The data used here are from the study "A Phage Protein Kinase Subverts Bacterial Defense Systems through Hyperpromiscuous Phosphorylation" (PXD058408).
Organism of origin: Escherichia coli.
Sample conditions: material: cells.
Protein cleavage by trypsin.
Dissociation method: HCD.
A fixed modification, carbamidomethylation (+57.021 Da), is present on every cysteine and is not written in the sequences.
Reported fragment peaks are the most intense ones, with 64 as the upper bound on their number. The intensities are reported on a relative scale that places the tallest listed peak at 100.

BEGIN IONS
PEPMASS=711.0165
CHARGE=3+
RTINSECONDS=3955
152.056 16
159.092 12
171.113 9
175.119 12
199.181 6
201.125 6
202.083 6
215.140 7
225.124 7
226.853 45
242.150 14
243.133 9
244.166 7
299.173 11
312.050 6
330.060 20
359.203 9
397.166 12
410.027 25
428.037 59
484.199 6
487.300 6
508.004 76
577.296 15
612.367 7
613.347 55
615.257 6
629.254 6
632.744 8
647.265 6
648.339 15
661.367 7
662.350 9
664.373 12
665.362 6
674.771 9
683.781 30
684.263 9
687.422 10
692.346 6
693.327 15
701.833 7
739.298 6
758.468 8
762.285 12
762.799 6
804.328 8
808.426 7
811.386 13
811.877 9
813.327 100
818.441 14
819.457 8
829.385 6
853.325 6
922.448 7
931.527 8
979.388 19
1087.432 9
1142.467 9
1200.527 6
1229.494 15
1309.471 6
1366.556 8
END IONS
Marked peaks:
225.124	y5++
577.296	y7+
648.339	y8+
818.441	y10+
931.527	y11+
1087.432	b9+
1200.527	b10+
Putative peptide: MTDQSHQCVIIGIAGASASGK (0.90)
Chemical formula: C87H147N27O31S2; Monoisotopic mass: 2130.0198 Da; Precursor mass error: +3.7 ppm; Explained intensity: 8%; Backbone bonds with an ion: 6 of 20; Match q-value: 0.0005; Protein: Uridine kinase (udk, P0A8F6); Taxon: Escherichia coli; Observed mass: 2130.028 Da